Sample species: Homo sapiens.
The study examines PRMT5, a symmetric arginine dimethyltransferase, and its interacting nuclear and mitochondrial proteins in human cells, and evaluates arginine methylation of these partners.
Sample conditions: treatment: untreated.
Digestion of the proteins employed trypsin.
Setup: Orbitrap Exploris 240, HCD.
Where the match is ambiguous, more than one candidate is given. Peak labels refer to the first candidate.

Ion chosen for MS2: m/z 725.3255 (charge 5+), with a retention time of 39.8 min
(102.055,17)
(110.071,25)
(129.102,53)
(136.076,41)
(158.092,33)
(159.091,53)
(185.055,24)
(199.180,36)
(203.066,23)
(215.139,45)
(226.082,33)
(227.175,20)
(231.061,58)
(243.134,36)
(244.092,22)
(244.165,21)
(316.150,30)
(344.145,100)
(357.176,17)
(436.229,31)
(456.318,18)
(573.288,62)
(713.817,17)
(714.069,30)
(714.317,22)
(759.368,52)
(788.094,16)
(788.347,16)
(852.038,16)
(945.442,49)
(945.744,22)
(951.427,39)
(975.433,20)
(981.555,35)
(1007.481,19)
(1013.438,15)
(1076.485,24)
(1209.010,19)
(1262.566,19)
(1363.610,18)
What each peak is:
m/z 436.229: y3 +NFR
m/z 573.288: y4 +H
m/z 759.368: y5 +W
m/z 945.442: y6 +W
m/z 1076.485: y7 +M
m/z 1262.566: y8 +W
m/z 1363.610: y9 +T
m/z 951.427: y22 3+
m/z 231.061: b2 +DD
m/z 344.145: b3 +I
m/z 158.092: y1-NH3
m/z 203.066: a2
m/z 316.150: a3
m/z 199.180: II-CO internal
m/z 215.139: IE-CO internal
m/z 226.082: EN-H2O internal
m/z 227.175: II internal
m/z 243.134: IE internal
m/z 244.092: EN internal
m/z 357.176: IEN internal
m/z 102.055: imm E
m/z 110.071: imm H
m/z 136.076: imm Y
m/z 159.091: imm W
Best hit: DDIIENAPTTHTEEYSGEEKTWMWWHNFR
Match confidence: probable, 90%
Formula: C162H224N42O52S; Monoisotopic mass: 3621.5895 Da; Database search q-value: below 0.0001; Order not fixed by the main ion series: I4-A7, P8-K20, N27-R29